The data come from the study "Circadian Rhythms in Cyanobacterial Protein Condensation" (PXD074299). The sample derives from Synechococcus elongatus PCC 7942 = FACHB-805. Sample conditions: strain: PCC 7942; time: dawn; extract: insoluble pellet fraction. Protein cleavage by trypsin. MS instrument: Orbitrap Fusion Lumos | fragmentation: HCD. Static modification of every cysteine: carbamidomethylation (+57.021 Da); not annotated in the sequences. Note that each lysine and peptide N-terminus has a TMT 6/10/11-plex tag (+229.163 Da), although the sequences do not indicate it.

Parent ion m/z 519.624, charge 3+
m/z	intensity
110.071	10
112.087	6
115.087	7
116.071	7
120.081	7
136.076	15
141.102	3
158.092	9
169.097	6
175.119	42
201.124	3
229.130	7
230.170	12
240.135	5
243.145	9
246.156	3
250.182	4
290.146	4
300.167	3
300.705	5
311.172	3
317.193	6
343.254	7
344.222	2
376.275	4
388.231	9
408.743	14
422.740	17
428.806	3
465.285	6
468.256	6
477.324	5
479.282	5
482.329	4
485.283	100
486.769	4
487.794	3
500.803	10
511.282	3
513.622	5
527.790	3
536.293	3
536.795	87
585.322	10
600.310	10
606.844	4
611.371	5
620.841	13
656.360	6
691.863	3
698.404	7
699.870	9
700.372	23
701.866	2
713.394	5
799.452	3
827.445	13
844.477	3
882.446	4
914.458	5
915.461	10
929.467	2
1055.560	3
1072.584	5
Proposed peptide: LRESEIDPAAAR
How sure: 0.99
Modified residues: only the fixed ones; Calculated monoisotopic mass: 1555.8521 Da; Share of listed intensity explained: 71%; Backbone bonds with an ion: 10 of 11; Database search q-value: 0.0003; Measured neutral mass: 1555.850 Da
Assigned peaks: 175.119 [y(1)+], 246.156 [y(2)+], 317.193 [y(3)+], 388.231 [y(4)+], 485.283 [y(5)+], 243.145 [y(5)++], 600.310 [y(6)+], 713.394 [y(7)+], 929.467 [y(9)+], 343.254 [b(1)+], 250.182 [b(2)++], 844.477 [b(5)+], 422.740 [b(5)++], 479.282 [b(6)++], 1072.584 [b(7)+], 536.795 [b(7)++], 585.322 [b(8)++], 620.841 [b(9)++], 656.360 [b(10)++], 158.092 [y(1)-NH3+], 229.130 [y(2)-NH3+], 300.167 [y(3)-NH3+], 468.256 [y(5)-NH3+], 482.329 [b(2)-NH3+], 611.371 [b(3)-NH3+], 698.404 [b(4)-NH3+], 827.445 [b(5)-NH3+], 1055.560 [b(7)-NH3+], 527.790 [b(7)-H2O++], 513.622 [precursor-H2O+++], 141.102 [int. PA-CO], 169.097 [int. PA], 240.135 [int. PAA], 311.172 [int. PAAA], 112.087 [Imm-R-NH3], 230.170 [tag ion]